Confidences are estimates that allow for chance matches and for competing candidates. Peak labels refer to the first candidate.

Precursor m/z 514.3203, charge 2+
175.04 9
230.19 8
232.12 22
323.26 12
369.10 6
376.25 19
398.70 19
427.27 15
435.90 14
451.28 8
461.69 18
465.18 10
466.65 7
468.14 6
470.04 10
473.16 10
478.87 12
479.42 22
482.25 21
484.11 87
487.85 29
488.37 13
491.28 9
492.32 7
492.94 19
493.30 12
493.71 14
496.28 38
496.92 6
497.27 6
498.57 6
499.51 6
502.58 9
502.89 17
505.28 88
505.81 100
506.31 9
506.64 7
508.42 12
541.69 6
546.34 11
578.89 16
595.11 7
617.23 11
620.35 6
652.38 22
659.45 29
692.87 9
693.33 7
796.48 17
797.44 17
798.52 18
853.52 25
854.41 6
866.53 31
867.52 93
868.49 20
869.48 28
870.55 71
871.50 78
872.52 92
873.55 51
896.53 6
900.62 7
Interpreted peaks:
m/z 175.04: y1+
m/z 232.12: y2+
m/z 369.10: y3+
m/z 376.25: b1+
m/z 482.25: y4+
m/z 505.28: prec-H2O++
m/z 546.34: b3+
m/z 652.38: y6+
m/z 659.45: b4+
m/z 796.48: b5+
m/z 853.52: b6+
m/z 854.41: b6+ 13C
Best match: [TMTpro]-AGLLHGR (0.99)
Molecular formula: C39[13C]7H79N13[15N]2O11
Theoretical neutral mass: 1026.6259 Da
Precursor mass error: +0.1 ppm
Share of listed intensity explained: 19%
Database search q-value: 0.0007
From protein: Uncharacterized protein (KY5_0756, A0A291Q2T0)
Residues: 173-179
Measured neutral mass: 1026.626 Da
Order not shown by the fragments: G2-L3

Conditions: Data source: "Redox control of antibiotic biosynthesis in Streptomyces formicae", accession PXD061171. The origin of the sample is Streptomyces formicae. Experimental condition: material: whole-cell biomass; medium: SFM agar; time: 5 days growth. Peptides were generated by digestion with trypsin. These are CID spectra acquired on Orbitrap Eclipse. Fragment masses are of low resolution, good to about 0.5 m/z.